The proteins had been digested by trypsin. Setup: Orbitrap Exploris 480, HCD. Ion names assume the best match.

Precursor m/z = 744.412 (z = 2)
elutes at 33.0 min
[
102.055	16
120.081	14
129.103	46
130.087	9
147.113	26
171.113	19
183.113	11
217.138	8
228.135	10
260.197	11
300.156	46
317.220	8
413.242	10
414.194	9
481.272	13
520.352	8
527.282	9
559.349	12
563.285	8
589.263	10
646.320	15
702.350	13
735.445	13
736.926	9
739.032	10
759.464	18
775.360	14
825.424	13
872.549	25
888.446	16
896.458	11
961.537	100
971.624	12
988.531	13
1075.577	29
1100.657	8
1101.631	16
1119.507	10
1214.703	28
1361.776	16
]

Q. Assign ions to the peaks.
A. 147.11 (y1 +K), 260.20 (y2 +L), 520.35 (y4 +FI), 735.45 (y6 +SQ), 961.54 (y8 +PE), 481.27 (y8++), 1075.58 (y9 +N), 171.11 (b2 +LG), 300.16 (b3 +E), 413.24 (b4 +L), 527.28 (b5 +N), 129.10 (y1-H2O), 130.09 (y1-NH3), 228.14 (int. LN), 589.26 (int. PESQF), 702.35 (int. PESQFI), 102.06 (Imm-E), 120.08 (Imm-F)

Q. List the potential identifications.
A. LGELNPESQFILK
ID confidence: secure
Other contenders: none found